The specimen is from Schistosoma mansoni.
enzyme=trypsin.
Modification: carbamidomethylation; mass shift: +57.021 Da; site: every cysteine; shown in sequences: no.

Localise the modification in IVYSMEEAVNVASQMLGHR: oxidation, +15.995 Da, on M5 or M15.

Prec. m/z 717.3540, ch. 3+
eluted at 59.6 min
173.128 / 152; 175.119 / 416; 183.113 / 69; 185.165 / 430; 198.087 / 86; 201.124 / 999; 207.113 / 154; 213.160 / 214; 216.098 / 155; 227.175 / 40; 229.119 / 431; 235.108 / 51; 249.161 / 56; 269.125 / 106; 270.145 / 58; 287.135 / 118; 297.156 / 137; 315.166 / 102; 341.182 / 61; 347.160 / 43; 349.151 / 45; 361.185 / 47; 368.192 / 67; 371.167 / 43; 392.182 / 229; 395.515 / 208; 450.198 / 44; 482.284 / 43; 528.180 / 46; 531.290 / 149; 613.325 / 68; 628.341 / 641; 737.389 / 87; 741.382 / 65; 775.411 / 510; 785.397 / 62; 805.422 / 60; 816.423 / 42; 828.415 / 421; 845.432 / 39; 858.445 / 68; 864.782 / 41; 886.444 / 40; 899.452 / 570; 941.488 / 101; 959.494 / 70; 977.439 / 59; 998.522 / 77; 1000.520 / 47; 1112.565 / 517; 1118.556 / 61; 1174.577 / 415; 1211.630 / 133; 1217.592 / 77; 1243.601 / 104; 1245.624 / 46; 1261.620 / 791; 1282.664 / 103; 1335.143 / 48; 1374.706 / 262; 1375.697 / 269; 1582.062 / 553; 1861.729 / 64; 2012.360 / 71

Position of the modification: M5. Written out: IVYSM[+15.9949]EEAVNVASQMLGHR. M5 fits y7 at 828.415, y8 at 899.452 and y10 at 1112.565; the alternative, M15, fails to.

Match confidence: confident
Peak annotations:
899.452	y8
1112.565	y10
185.165	a2
828.415	y7
175.119	y1
213.160	b2
1211.630	y11
287.135	int(ASQ)
269.125	int(ASQ-H2O)
1282.664	y12
998.522	y9
613.325	y5
741.382	y6
482.284	y4